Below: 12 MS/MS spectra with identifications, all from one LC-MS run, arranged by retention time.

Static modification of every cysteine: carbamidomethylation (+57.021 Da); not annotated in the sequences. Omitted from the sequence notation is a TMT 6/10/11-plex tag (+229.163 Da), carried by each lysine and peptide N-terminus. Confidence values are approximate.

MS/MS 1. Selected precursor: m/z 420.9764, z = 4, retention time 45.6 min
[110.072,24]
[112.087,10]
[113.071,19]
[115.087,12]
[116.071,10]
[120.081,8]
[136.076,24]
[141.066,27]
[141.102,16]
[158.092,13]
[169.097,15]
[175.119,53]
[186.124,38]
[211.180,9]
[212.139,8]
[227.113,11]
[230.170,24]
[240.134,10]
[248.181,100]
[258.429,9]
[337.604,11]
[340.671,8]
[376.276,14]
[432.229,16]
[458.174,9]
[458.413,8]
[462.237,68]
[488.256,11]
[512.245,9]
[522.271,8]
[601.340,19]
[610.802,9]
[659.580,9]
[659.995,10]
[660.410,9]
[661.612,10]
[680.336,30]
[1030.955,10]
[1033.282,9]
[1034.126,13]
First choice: NVLSDSRPASYSR (very likely)
Modifications: only the fixed ones; Elemental formula: C68[13C]4H118N21[15N]O24; Theoretical neutral mass: 1679.8794 Da; Precursor mass error: -1.7 ppm; Bonds covered: 4 of 12; Taxon: Mus musculus; Precursor neutral mass: 1679.876 Da
What each peak is: 462.237 = y8²⁺ | 175.119 = y1 | 680.336 = y6 | 136.076 = imm(Y) | 230.170 = whole tag | 158.092 = y1-NH3 | 112.087 = imm(R-NH3) | 610.802 = y11-H2O²⁺ | 512.245 = y4 | 340.671 = y6²⁺

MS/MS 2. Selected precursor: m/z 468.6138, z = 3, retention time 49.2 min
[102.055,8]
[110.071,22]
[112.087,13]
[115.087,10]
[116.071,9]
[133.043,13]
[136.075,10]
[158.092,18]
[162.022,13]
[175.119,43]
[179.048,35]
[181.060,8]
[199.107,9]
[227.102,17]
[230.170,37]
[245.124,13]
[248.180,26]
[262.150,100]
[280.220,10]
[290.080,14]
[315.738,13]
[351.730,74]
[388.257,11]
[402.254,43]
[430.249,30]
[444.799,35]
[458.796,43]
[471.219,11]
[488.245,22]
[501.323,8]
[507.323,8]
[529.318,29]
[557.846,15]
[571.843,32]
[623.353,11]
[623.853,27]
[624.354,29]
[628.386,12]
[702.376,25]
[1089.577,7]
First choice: KDTLPESR (near certain)
Modifications: only the fixed ones; Elemental formula: C55[13C]8H108N14[15N]2O19; Theoretical neutral mass: 1402.8186 Da; Precursor mass error: +0.7 ppm; Bonds covered: 6 of 7; Taxon: Mus musculus; Precursor neutral mass: 1402.820 Da
What each peak is: 262.150 = y2 | 351.730 = b2²⁺ | 175.119 = y1 | 402.254 = b3²⁺ | 458.796 = b4²⁺ | 230.170 = whole tag | 571.843 = b6²⁺ | 702.376 = y6 | 488.245 = y4 | 158.092 = y1-NH3 | 227.102 = int(PE) | 112.087 = imm(R-NH3) | 245.124 = y2-NH3 | 471.219 = y4-NH3 | 199.107 = int(PE-CO) | 102.055 = imm(E) | 507.323 = b5²⁺

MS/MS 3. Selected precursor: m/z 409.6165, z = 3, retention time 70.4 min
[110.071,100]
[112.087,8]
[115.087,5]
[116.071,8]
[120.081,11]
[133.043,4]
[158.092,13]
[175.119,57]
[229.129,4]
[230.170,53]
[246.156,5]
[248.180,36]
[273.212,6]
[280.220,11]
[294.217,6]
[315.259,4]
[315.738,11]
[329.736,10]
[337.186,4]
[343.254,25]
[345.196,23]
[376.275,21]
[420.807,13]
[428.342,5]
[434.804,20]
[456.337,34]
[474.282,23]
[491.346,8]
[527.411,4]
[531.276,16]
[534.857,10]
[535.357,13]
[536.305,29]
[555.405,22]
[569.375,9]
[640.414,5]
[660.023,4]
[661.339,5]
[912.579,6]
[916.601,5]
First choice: KAPLLAR (near certain)
Modifications: only the fixed ones; Elemental formula: C51[13C]8H105N13[15N]2O12; Theoretical neutral mass: 1225.8276 Da; Precursor mass error: +0.0 ppm; Bonds covered: 5 of 6; Taxon: Mus musculus; Precursor neutral mass: 1225.828 Da
What each peak is: 175.119 = y1 | 230.170 = whole tag | 434.804 = b4²⁺ | 158.092 = y1-NH3 | 329.736 = b2²⁺ | 569.375 = y5 | 491.346 = b5²⁺ | 112.087 = imm(R-NH3) | 294.217 = b1²⁺ | 246.156 = y2 | 640.414 = y6 | 229.129 = y2-NH3

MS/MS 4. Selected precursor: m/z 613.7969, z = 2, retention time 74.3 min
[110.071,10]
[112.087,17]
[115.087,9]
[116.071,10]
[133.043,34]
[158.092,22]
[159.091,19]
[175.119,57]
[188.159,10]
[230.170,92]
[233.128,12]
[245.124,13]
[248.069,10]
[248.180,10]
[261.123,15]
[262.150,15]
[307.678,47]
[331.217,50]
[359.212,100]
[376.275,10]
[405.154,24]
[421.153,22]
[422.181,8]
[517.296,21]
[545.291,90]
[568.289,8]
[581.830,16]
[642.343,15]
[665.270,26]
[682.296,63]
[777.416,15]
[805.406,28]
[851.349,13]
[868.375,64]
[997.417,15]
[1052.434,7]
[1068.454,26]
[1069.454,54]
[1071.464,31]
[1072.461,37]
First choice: EWPYCSR (near certain)
Modifications: only the fixed ones; Elemental formula: C52[13C]4H80N13[15N]O15S; Theoretical neutral mass: 1225.5753 Da; Precursor mass error: +3.2 ppm; Bonds covered: 6 of 6; Taxon: Mus musculus; Precursor neutral mass: 1225.579 Da
What each peak is: 359.212 = b1 | 230.170 = whole tag | 545.291 = b2 | 868.375 = y6 | 682.296 = y5 | 175.119 = y1 | 331.217 = a1 | 133.043 = imm(C(cam)) | 805.406 = b4 | 665.270 = y5-NH3 | 405.154 = y3-NH3 | 158.092 = y1-NH3 | 421.153 = int(PYC) | 517.296 = a2 | 159.091 = imm(W) | 112.087 = imm(R-NH3) | 642.343 = b3 | 261.123 = int(PY) | 262.150 = y2 | 777.416 = a4 | 851.349 = y6-NH3 | 245.124 = y2-NH3 | 233.128 = int(PY-CO) | 248.069 = int(CS) | 422.181 = y3

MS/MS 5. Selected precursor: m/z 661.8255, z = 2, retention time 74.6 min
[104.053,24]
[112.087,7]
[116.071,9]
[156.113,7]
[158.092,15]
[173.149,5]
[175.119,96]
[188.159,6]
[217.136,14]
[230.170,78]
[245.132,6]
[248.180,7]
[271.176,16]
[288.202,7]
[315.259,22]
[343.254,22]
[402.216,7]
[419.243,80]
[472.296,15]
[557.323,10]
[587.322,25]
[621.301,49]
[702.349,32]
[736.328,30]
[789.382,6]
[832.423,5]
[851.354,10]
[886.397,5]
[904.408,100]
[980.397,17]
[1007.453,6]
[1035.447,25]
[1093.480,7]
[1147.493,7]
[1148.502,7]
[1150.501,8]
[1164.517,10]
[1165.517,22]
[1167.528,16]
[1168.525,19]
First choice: IEDDSDMIR (near certain)
Modifications: only the fixed ones; Elemental formula: C51[13C]4H92N13[15N]O21S; Theoretical neutral mass: 1321.6387 Da; Precursor mass error: -1.7 ppm; Bonds covered: 8 of 8; Taxon: Mus musculus; Precursor neutral mass: 1321.636 Da
What each peak is: 904.408 = b6 | 175.119 = y1 | 419.243 = y3 | 230.170 = whole tag | 621.301 = y5 | 702.349 = b4 | 736.328 = y6 | 1035.447 = b7 | 587.322 = b3 | 104.053 = imm(M) | 315.259 = a1 | 343.254 = b1 | 980.397 = y8 | 271.176 = y2-NH3 | 158.092 = y1-NH3 | 472.296 = b2 | 217.136 = int(MI-CO) | 851.354 = y7 | 288.202 = y2 | 112.087 = imm(R-NH3) | 402.216 = y3-NH3 | 245.132 = int(MI) | 789.382 = b5 | 1007.453 = a7 | 886.397 = b6-H2O

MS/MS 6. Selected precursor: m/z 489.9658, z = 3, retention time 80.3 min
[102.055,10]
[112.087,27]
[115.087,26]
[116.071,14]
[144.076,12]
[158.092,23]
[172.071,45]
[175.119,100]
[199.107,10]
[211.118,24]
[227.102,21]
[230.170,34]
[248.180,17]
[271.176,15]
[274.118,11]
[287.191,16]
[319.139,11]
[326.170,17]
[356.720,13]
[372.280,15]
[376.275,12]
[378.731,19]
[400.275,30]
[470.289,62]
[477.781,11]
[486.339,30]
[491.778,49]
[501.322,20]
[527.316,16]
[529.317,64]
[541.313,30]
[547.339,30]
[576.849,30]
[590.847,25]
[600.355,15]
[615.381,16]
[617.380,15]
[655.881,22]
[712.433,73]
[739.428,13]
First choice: GLEARPEVVLR (near certain)
Modifications: only the fixed ones; Elemental formula: C62[13C]4H115N18[15N]O18; Theoretical neutral mass: 1466.8772 Da; Precursor mass error: -1.1 ppm; Bonds covered: 10 of 10; Taxon: Mus musculus; Precursor neutral mass: 1466.876 Da
What each peak is: 175.119 = y1 | 712.433 = y6 | 529.317 = b3 | 470.289 = y8²⁺ | 491.778 = b7²⁺ | 230.170 = whole tag | 486.339 = y4 | 400.275 = b2 | 541.313 = b8²⁺ | 112.087 = imm(R-NH3) | 590.847 = b9²⁺ | 158.092 = y1-NH3 | 227.102 = int(PE) | 501.322 = a3 | 378.731 = b5²⁺ | 326.170 = int(PEV) | 615.381 = y5 | 287.191 = b1 | 271.176 = y2-NH3 | 372.280 = a2 | 600.355 = b4 | 739.428 = b5-NH3 | 356.720 = y6²⁺ | 199.107 = int(PE-CO) | 102.055 = imm(E)

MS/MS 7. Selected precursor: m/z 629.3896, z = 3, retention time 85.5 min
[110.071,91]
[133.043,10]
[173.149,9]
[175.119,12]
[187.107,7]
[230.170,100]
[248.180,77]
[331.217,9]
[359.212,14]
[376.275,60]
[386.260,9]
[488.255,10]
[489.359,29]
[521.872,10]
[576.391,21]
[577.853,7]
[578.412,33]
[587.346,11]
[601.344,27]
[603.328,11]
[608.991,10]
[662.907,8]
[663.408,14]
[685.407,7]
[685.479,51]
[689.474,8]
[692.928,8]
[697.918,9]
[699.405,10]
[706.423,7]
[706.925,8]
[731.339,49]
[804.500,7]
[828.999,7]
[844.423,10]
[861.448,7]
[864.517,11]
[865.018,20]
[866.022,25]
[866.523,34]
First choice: EEQDIKPVIK (near certain)
Modifications: only the fixed ones; Elemental formula: C77[13C]12H151N16[15N]3O24; Theoretical neutral mass: 1885.1493 Da; Precursor mass error: -1.2 ppm; Bonds covered: 7 of 9; Taxon: Mus musculus; Precursor neutral mass: 1885.147 Da
What each peak is: 230.170 = whole tag | 376.275 = y1 | 685.479 = y4 | 731.339 = b4 | 578.412 = y6²⁺ | 489.359 = y2 | 601.344 = b6²⁺ | 359.212 = b1 | 521.872 = y5²⁺ | 844.423 = b5 | 699.405 = b8²⁺ | 488.255 = b2 | 331.217 = a1

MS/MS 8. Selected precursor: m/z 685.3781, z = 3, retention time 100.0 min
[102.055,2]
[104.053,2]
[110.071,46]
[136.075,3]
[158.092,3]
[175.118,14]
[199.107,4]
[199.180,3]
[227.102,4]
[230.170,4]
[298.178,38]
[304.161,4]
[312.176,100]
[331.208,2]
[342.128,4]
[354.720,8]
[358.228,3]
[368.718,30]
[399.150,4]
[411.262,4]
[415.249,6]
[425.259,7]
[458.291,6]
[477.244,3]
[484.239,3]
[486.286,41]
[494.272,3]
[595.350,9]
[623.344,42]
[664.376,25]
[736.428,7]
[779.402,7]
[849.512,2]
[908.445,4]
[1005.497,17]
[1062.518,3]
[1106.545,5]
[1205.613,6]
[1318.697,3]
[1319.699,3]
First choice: QGAHIIVTPEDGIYGVR (near certain)
Modifications: only the fixed ones; Elemental formula: C89[13C]4H149N24[15N]O27; Theoretical neutral mass: 2053.1159 Da; Precursor mass error: -1.7 ppm; Bonds covered: 14 of 16; Taxon: Mus musculus; Precursor neutral mass: 2053.112 Da
What each peak is: 312.176 = b4²⁺ | 110.071 = imm(H) | 623.344 = b4 | 486.286 = b3 | 368.718 = b5²⁺ | 664.376 = y6 | 1005.497 = y9 | 175.118 = y1 | 595.350 = a4 | 425.259 = b6²⁺ | 779.402 = y7 | 736.428 = b5 | 1205.613 = y11 | 458.291 = a3 | 415.249 = b2 | 1106.545 = y10 | 230.170 = whole tag | 908.445 = y8 | 199.107 = int(TP) | 227.102 = int(PE) | 342.128 = int(PED) | 411.262 = int(IVTP) | 399.150 = int(PEDG) | 1319.699 = y12 iso1 | 477.244 = y4-NH3 | 494.272 = y4 | 358.228 = b1 | 136.075 = imm(Y) | 1318.697 = y12 | 158.092 = y1-NH3 | 102.055 = imm(E) | 331.208 = y3 | 849.512 = b6

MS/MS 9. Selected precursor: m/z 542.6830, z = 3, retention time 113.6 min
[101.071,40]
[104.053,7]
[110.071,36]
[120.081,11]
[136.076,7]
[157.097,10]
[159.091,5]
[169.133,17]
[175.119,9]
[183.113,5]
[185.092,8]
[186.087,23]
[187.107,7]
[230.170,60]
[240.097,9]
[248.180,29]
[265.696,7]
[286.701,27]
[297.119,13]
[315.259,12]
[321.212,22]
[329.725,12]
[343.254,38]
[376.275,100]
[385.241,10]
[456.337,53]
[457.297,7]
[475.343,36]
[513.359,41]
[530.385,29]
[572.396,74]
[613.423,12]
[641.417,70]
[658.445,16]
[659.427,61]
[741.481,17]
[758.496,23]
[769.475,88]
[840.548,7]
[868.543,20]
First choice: LLGQQVVSPVK (near certain)
Modifications: only the fixed ones; Elemental formula: C69[13C]8H134N16[15N]2O19; Theoretical neutral mass: 1625.0282 Da; Precursor mass error: -0.6 ppm; Bonds covered: 10 of 10; Taxon: Mus musculus; Precursor neutral mass: 1625.027 Da
What each peak is: 376.275 = y1 | 769.475 = b5 | 572.396 = y3 | 641.417 = b4 | 659.427 = y4 | 230.170 = whole tag | 456.337 = b2 | 513.359 = b3 | 101.071 = imm(Q) | 343.254 = b1 | 475.343 = y2 | 286.701 = y3²⁺ | 186.087 = int(GQ) | 758.496 = y5 | 321.212 = y4-H2O²⁺ | 868.543 = b6 | 741.481 = a5 | 613.423 = a4 | 315.259 = a1 | 157.097 = int(SP-CO) | 185.092 = int(SP) | 187.107 = int(VS) | 840.548 = a6

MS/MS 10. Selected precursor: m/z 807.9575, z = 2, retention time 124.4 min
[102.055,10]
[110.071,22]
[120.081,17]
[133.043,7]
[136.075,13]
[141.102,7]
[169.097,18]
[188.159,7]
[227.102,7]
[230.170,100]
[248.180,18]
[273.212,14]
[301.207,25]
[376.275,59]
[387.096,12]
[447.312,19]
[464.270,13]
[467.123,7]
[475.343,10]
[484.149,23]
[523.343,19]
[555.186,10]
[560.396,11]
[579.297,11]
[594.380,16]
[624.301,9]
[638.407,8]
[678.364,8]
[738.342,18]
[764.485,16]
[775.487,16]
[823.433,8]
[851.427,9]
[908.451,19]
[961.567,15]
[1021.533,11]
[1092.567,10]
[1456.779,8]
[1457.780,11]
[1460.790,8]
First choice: AYCNLGLAFK (near certain)
Modifications: only the fixed ones; Elemental formula: C69[13C]8H121N15[15N]2O18S; Theoretical neutral mass: 1613.9005 Da; Precursor mass error: -0.1 ppm; Bonds covered: 9 of 9; Taxon: Mus musculus; Precursor neutral mass: 1613.900 Da
What each peak is: 230.170 = whole tag | 376.275 = y1 | 301.207 = b1 | 523.343 = y2 | 908.451 = b6 | 738.342 = b4 | 120.081 = imm(F) | 764.485 = y5 | 594.380 = y3 | 273.212 = a1 | 136.075 = imm(Y) | 464.270 = b2 | 1021.533 = b7 | 1092.567 = b8 | 851.427 = b5 | 624.301 = b3 | 823.433 = a5 | 133.043 = imm(C(cam))

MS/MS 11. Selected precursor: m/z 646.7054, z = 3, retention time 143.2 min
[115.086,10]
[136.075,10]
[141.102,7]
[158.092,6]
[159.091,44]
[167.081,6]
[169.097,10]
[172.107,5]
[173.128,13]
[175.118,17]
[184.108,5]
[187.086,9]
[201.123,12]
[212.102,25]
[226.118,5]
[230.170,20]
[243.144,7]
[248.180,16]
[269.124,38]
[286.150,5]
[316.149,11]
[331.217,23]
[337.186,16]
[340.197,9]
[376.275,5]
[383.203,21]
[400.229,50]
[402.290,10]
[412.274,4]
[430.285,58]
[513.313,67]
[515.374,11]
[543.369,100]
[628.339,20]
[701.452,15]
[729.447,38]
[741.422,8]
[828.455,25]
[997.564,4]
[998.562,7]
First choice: TVLWPNGLSLDIPAGR (near certain)
Modifications: only the fixed ones; Elemental formula: C86[13C]4H145N22[15N]O24; Theoretical neutral mass: 1937.0937 Da; Precursor mass error: +0.3 ppm; Bonds covered: 12 of 15; Taxon: Mus musculus; Precursor neutral mass: 1937.094 Da
What each peak is: 543.369 = b3 | 513.313 = y5 | 430.285 = b2 | 400.229 = y4 | 159.091 = imm(W) | 729.447 = b4 | 269.124 = int(PNG) | 828.455 = y8 | 212.102 = int(PN) | 331.217 = b1 | 383.203 = y4-NH3 | 628.339 = y6 | 230.170 = whole tag | 175.118 = y1 | 701.452 = a4 | 173.128 = int(LS-CO) | 201.123 = int(LS) | 316.149 = int(SLD) | 515.374 = a3 | 169.097 = int(PA) | 402.290 = a2 | 741.422 = y7 | 141.102 = int(PA-CO) | 998.562 = y10 | 158.092 = y1-NH3 | 286.150 = y3-NH3 | 184.108 = int(PN-CO) | 226.118 = int(PAG) | 412.274 = b2-H2O | 997.564 = b7

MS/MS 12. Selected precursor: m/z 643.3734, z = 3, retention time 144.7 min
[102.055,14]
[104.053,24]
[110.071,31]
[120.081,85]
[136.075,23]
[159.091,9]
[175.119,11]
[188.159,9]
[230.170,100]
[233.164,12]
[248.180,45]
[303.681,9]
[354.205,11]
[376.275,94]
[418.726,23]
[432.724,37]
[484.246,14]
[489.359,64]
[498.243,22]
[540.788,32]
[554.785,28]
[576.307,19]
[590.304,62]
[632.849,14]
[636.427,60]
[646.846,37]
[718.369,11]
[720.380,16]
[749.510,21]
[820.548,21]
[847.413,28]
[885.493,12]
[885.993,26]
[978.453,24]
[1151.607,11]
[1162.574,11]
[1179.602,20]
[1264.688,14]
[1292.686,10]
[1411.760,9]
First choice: YGREEMLALFLK (near certain)
Modifications: only the fixed ones; Elemental formula: C84[13C]8H148N18[15N]2O22S; Theoretical neutral mass: 1927.1007 Da; Precursor mass error: -1.2 ppm; Bonds covered: 8 of 11; Taxon: Mus musculus; Precursor neutral mass: 1927.098 Da
What each peak is: 230.170 = whole tag | 376.275 = y1 | 120.081 = imm(F) | 489.359 = y2 | 590.304 = b8²⁺ | 636.427 = y3 | 646.846 = b9²⁺ | 432.724 = b5²⁺ | 554.785 = b7²⁺ | 847.413 = b5-NH3 | 978.453 = b6-NH3 | 104.053 = imm(M) | 136.075 = imm(Y) | 498.243 = b6²⁺ | 749.510 = y4 | 820.548 = y5 | 1179.602 = b8 | 720.380 = b10²⁺ | 102.055 = imm(E) | 1264.688 = a9 | 1162.574 = b8-NH3 | 1151.607 = a8 | 718.369 = b4-NH3 | 1292.686 = b9 | 303.681 = b3²⁺

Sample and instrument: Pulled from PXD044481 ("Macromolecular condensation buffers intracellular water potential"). The sample analysed here came from Mus musculus. Experimental condition: material: primary lung fibroblasts; tmt channels: control, hypoosmotic, hyperosmotic, low temperature, high temperature (duplicates) mixed in one run. Enzyme: trypsin. MS/MS on Q Exactive, fragmentation by HCD.